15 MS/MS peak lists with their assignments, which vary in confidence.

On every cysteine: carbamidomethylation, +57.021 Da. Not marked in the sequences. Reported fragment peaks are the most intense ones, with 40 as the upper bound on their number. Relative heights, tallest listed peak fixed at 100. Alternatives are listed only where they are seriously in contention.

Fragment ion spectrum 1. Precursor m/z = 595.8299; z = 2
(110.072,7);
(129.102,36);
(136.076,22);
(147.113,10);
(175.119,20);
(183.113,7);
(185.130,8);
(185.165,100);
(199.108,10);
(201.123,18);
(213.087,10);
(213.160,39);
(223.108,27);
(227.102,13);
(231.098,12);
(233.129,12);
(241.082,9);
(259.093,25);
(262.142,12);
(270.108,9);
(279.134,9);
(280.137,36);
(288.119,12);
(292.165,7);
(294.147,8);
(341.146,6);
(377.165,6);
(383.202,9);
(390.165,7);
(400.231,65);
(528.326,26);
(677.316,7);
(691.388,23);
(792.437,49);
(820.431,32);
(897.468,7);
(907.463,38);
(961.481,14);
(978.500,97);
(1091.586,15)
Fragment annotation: 175.119 [y1]; 400.231 [y4]; 528.326 [y5]; 691.388 [y6]; 792.437 [y7]; 907.463 [y8]; 978.500 [y9]; 1091.586 [y10]; 213.160 [b2]; 383.202 [y4-NH3]; 961.481 [y9-NH3]; 185.165 [a2]; 185.130 [IA internal]; 270.108 [ADT-H2O internal]; 288.119 [ADT internal]; 292.165 [YK internal]; 136.076 [Imm-Y]
Likeliest peptide: VIADTYKPAGR 0.99
Modified residues: none
Precursor mass error: -0.2 ppm
Bond coverage: 8 of 10

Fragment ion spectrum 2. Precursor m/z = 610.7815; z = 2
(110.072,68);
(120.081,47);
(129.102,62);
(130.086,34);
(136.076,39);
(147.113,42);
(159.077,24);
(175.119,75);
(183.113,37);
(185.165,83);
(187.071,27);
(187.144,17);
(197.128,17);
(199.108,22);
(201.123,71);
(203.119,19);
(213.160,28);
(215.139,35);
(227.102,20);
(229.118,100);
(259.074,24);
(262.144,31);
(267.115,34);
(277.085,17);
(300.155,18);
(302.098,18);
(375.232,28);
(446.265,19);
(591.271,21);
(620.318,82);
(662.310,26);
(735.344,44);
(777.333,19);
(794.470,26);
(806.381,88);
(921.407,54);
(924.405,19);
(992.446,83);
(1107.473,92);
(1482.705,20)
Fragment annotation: 175.119 [y1]; 375.232 [y3]; 620.318 [y5]; 735.344 [y6]; 806.381 [y7]; 921.407 [y8]; 992.446 [y9]; 1107.473 [y10]; 229.118 [b2]; 300.155 [b3]; 201.123 [a2]; 159.077 [DA-CO internal]; 187.071 [DA internal]; 302.098 [DAD internal]
Likeliest peptide: IDADADNMLSR 0.99
Modified residues: none
Precursor mass error: -1.5 ppm
Bond coverage: 8 of 10

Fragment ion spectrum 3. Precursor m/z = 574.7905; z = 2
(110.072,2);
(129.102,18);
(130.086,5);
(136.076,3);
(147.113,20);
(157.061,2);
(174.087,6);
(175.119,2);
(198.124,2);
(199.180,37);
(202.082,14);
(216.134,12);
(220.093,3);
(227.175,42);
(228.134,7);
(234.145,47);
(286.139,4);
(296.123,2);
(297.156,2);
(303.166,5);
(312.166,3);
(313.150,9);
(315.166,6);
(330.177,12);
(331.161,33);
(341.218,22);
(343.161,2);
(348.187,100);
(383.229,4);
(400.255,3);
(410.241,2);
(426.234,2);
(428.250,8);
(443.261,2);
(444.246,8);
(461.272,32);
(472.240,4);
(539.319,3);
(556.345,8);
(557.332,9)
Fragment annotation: 175.119 [y1]; 428.250 [b5]; 410.241 [b5-H2O]; 129.102 [a2]; 400.255 [a5]
Likeliest peptide: VGISALSDACR 0.30

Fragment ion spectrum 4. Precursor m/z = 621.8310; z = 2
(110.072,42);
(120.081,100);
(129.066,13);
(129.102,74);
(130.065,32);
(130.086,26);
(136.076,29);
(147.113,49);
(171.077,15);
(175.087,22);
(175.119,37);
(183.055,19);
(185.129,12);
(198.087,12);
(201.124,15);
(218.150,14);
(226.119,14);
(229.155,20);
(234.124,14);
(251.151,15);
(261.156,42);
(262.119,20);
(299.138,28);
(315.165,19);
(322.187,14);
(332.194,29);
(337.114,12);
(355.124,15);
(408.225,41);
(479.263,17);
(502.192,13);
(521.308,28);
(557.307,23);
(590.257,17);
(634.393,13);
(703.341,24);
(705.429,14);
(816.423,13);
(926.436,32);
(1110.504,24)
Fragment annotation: 147.113 [y1]; 261.156 [y2]; 408.225 [y3]; 521.308 [y4]; 634.393 [y5]; 705.429 [y6]; 557.307 [y10²⁺]; 129.102 [y1-H2O]; 130.086 [y1-NH3]; 198.087 [b2-H2O]; 590.257 [b6-H2O]; 703.341 [b7-H2O]; 816.423 [b8-H2O]; 120.081 [Imm-F]
Likeliest peptide: QSSSFAIIFNK picked at isotope +1 0.99
Modified residues: none
Bond coverage: 7 of 10

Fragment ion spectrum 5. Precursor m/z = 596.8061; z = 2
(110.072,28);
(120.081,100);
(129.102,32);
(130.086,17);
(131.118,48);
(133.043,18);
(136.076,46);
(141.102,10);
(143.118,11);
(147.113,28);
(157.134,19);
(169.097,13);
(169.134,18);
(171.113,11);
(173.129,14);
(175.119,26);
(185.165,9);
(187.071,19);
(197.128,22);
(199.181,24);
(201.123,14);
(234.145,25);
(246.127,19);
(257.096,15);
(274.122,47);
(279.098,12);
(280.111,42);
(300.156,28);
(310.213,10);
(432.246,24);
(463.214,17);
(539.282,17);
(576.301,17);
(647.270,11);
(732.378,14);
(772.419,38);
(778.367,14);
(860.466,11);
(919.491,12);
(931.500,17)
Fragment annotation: 147.113 [y1]; 234.145 [y2]; 463.214 [y4]; 576.301 [y5]; 772.419 [y7]; 919.491 [y8]; 274.122 [b2]; 129.102 [y1-H2O]; 130.086 [y1-NH3]; 246.127 [a2]; 310.213 [PVL internal]; 539.282 [PVLNN(deam) internal]; 120.081 [Imm-F]; 133.043 [Imm-C(cam)]
Likeliest peptide: LCFPVLNN(deam)SK 0.70 / LCFPVLN(deam)NSK 0.30
The doubt is over which residue is modified.

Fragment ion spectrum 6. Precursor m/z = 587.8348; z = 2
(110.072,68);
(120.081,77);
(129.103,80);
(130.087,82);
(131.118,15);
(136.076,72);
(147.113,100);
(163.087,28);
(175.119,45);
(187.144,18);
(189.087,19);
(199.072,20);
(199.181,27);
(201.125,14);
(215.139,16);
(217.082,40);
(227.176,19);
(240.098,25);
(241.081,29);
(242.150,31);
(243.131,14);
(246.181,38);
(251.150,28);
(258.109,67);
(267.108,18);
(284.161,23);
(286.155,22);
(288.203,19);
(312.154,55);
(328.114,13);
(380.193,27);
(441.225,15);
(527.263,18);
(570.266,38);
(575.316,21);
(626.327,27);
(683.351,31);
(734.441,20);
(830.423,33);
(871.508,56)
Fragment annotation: 147.113 [y1]; 246.181 [y2]; 734.441 [y6]; 871.508 [y7]; 441.225 [b3]; 570.266 [b4]; 683.351 [b5]; 830.423 [b6]; 129.103 [y1-H2O]; 130.087 [y1-NH3]; 286.155 [b2-H2O]; 163.087 [a1]; 251.150 [LH internal]; 267.108 [HE internal]; 380.193 [LHE internal]; 527.263 [HELF internal]; 110.072 [Imm-H]; 120.081 [Imm-F]
Likeliest peptide: W(kyn)LHELFVVK 0.90
Modified residues: oxidation to kynurenine on W1
Precursor mass error: +0.4 ppm
Bond coverage: 7 of 8

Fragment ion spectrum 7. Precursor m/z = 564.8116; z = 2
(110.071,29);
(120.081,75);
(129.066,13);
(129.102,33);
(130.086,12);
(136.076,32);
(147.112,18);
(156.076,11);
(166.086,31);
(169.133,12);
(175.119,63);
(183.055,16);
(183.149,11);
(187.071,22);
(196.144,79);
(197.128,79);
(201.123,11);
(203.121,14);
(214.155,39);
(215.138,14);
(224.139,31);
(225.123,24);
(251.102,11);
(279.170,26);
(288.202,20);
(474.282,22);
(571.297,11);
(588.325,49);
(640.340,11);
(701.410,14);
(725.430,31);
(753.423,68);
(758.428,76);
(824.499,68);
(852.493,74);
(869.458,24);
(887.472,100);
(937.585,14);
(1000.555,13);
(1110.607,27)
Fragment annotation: 175.119 [y1]; 288.202 [y2]; 474.282 [y3]; 588.325 [y4]; 701.410 [y5]; 758.428 [y6]; 887.472 [y7]; 1000.555 [y8]; 571.297 [y4-NH3]; 869.458 [y7-H2O]; 224.139 [b2-H2O]; 225.123 [b2-NH3]; 214.155 [a2]
Likeliest peptide: QLEGLNWLR 0.99
Modified residues: none
Precursor mass error: -0.1 ppm
Bond coverage: 8 of 8

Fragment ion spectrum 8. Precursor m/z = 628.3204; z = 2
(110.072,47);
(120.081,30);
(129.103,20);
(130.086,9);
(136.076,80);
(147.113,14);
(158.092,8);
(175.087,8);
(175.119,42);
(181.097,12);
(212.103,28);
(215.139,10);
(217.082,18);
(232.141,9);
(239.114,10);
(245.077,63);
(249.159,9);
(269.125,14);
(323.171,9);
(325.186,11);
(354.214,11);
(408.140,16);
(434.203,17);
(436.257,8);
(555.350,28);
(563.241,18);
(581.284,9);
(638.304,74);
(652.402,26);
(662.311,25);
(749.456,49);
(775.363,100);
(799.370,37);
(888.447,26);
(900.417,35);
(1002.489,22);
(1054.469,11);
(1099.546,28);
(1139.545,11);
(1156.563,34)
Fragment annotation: 175.119 [y1]; 232.141 [y2]; 581.284 [y4]; 638.304 [y5]; 775.363 [y6]; 888.447 [y7]; 1002.489 [y8]; 1099.546 [y9]; 1156.563 [y10]; 158.092 [y1-NH3]; 1139.545 [y10-NH3]; 129.103 [a2]; 212.103 [PN internal]; 269.125 [GPN internal]; 325.186 [PNL internal]; 110.072 [Imm-H]; 120.081 [Imm-F]
Likeliest peptide: VGPNLHGFW(ox)GR 0.75

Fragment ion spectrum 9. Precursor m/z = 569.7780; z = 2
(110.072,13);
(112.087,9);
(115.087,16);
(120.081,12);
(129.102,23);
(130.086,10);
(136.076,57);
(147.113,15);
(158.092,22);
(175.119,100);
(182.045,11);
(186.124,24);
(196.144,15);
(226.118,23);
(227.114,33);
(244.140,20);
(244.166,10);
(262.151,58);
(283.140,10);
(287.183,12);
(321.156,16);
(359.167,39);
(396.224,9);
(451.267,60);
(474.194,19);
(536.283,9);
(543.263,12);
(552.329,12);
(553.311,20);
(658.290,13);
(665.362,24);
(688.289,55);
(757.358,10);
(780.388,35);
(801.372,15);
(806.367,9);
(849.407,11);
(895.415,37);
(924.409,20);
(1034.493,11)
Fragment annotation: 175.119 [y1]; 451.267 [y3]; 665.362 [y5]; 780.388 [y6]; 895.415 [y7]; 244.140 [b2]; 359.167 [b3]; 474.194 [b4]; 688.289 [b6]; 801.372 [b7]; 158.092 [y1-NH3]; 321.156 [y2-NH3]; 1034.493 [y8-NH3]; 227.114 [b2-NH3]; 112.087 [Imm-R-NH3]; 136.076 [Imm-Y]
Likeliest peptide: SRN(deam)DVDLYR 0.99
Modified residues: deamidation on N3
Precursor mass error: -0.0 ppm
Bond coverage: 6 of 8

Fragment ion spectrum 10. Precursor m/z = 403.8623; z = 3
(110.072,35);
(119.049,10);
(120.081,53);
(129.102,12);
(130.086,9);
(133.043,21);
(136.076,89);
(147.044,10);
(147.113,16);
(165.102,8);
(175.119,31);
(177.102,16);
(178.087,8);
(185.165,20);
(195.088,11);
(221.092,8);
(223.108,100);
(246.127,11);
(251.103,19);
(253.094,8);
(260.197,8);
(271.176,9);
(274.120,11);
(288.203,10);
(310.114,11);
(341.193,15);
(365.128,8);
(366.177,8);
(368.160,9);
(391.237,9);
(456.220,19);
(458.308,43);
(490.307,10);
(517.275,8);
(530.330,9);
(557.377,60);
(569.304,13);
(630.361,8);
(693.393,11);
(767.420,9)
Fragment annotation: 147.113 [y1]; 341.193 [y3]; 456.220 [y4]; 569.304 [y5]; 221.092 [b2]; 368.160 [b3]; 129.102 [y1-H2O]; 130.086 [y1-NH3]; 310.114 [DGH internal]; 365.128 [GFC internal]; 110.072 [Imm-H]; 120.081 [Imm-F]; 133.043 [Imm-C(cam)]; 136.076 [Imm-Y]
Likeliest peptide: YGFCIIDGHK 0.95
Modified residues: only the fixed ones
Precursor mass error: +0.2 ppm
Bond coverage: 6 of 9

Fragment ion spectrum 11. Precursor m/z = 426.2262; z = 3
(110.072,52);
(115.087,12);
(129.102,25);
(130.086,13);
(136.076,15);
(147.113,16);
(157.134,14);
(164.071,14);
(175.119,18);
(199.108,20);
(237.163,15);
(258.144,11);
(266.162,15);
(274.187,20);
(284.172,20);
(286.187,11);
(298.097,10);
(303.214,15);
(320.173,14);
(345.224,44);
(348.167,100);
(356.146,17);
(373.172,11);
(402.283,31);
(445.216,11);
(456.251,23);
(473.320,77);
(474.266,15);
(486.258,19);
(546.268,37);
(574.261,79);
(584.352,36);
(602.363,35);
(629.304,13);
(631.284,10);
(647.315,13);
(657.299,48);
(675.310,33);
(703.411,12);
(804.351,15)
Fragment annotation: 147.113 [y1]; 303.214 [y2]; 402.283 [y3]; 473.320 [y4]; 237.163 [y4²⁺]; 602.363 [y5]; 703.411 [y6]; 348.167 [b2]; 445.216 [b3]; 574.261 [b4]; 675.310 [b5]; 804.351 [b6]; 129.102 [y1-H2O]; 130.086 [y1-NH3]; 286.187 [y2-NH3]; 584.352 [y5-H2O]; 456.251 [y8-H2O²⁺]; 657.299 [b5-H2O]; 164.071 [a1]; 320.173 [a2]; 546.268 [a4]; 647.315 [a5]; 136.076 [Imm-Y]
Likeliest peptide: (fo)-YRPETEAVRK 0.90
Modified residues: formylation on the N-terminus
Precursor mass error: -0.3 ppm
Bond coverage: 8 of 9

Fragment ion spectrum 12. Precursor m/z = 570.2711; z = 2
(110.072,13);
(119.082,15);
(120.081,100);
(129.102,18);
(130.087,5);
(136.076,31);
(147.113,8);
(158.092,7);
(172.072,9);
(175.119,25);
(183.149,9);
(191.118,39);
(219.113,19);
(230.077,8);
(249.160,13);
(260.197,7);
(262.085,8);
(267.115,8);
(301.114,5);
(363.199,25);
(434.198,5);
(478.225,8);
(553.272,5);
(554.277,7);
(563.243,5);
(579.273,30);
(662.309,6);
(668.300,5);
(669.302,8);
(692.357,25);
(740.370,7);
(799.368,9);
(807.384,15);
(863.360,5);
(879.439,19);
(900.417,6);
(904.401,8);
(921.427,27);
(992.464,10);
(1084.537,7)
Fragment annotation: 175.119 [y1]; 363.199 [y3]; 478.225 [y4]; 579.273 [y5]; 692.357 [y6]; 807.384 [y7]; 921.427 [y8]; 992.464 [y9]; 219.113 [b2]; 662.309 [b6]; 158.092 [y1-NH3]; 904.401 [y8-NH3]; 191.118 [a2]; 230.077 [ND internal]; 301.114 [AND internal]; 120.081 [Imm-F]
Likeliest peptide: FANDLTDTSR 0.99
Modified residues: none
Precursor mass error: +1.9 ppm
Bond coverage: 8 of 9

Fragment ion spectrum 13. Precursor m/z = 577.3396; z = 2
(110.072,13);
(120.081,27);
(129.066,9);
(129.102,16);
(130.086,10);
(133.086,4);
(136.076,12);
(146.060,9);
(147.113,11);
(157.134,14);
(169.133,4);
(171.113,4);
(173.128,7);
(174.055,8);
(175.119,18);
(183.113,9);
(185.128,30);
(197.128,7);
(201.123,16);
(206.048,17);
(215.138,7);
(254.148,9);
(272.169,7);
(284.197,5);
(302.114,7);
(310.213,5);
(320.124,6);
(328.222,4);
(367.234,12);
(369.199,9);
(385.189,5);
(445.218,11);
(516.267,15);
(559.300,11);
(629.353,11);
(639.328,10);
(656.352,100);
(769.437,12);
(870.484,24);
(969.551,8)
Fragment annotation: 175.119 [y1]; 272.169 [y2]; 559.300 [y4]; 656.352 [y5]; 769.437 [y6]; 870.484 [y7]; 969.551 [y8]; 185.128 [b2]; 284.197 [b3]; 445.218 [y3-NH3]; 639.328 [y5-NH3]; 367.234 [b4-H2O]; 157.134 [a2]; 171.113 [AV internal]; 173.128 [VT-CO internal]; 183.113 [VT-H2O internal]; 197.128 [TL-H2O internal]; 201.123 [VT internal]; 215.138 [TL internal]; 385.189 [PPW(kyn) internal]
Likeliest peptide: LAVTLPPW(kyn)PR 0.90
Modified residues: oxidation to kynurenine on W8
Precursor mass error: -0.8 ppm
Bond coverage: 7 of 9

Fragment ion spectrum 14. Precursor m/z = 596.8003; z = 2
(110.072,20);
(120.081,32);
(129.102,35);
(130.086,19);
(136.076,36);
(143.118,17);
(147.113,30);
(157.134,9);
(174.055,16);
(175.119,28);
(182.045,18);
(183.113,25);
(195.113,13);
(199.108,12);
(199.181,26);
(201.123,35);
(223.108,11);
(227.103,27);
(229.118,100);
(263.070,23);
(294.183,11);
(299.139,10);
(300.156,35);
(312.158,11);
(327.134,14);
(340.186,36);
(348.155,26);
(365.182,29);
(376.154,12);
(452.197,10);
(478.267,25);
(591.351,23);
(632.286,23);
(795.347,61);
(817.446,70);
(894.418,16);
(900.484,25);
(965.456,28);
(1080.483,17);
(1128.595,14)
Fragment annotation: 147.113 [y1]; 365.182 [y2]; 478.267 [y3]; 591.351 [y4]; 817.446 [y6]; 229.118 [b2]; 376.154 [b3]; 129.102 [y1-H2O]; 130.086 [y1-NH3]; 900.484 [y7-CH4SO]; 312.158 [b3-CH4SO]; 201.123 [a2]; 348.155 [a3]; 340.186 [PEL internal]
Likeliest peptide: LDM(ox)PELLW(diox)K 0.90
Modified residues: oxidation on M3 and dioxidation on W8
Precursor mass error: +1.2 ppm
Bond coverage: 6 of 8

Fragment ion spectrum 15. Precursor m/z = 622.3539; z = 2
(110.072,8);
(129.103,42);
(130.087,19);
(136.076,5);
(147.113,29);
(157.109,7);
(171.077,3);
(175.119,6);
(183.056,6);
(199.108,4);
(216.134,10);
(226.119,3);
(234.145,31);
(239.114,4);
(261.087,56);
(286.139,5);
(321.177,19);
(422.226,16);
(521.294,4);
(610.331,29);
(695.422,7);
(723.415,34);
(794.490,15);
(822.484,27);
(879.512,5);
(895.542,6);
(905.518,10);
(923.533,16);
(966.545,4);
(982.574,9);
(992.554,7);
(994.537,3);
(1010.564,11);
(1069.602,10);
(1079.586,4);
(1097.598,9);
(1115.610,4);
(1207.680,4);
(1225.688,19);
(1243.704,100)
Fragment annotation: 147.113 [y1]; 234.145 [y2]; 321.177 [y3]; 422.226 [y4]; 521.294 [y5]; 610.331 [b5]; 723.415 [b6]; 822.484 [b7]; 923.533 [b8]; 1010.564 [b9]; 1097.598 [b10]; 129.103 [y1-H2O]; 130.087 [y1-NH3]; 216.134 [y2-H2O]; 905.518 [b8-H2O]; 992.554 [b9-H2O]; 1079.586 [b10-H2O]; 695.422 [a6]; 794.490 [a7]; 895.542 [a8]; 982.574 [a9]; 1069.602 [a10]; 1243.704 [p]
Likeliest peptide: RPVQEIVTSSK 0.99
Modified residues: none
Precursor mass error: +0.0 ppm
Bond coverage: 6 of 10

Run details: Species listed for the study: Spodoptera frugiperda and Trichoplusia ni. Proteogenomic resource study building genome assemblies and gene predictions for the insect cell lines Sf21 (Spodoptera frugiperda) and High Five (Trichoplusia ni). Deep proteomes of each cell line were acquired to validate predicted genes; there is no experimental treatment. Proteins were cut into peptides with trypsin. The software merged each recognised isotope cluster into one peak at charge 1.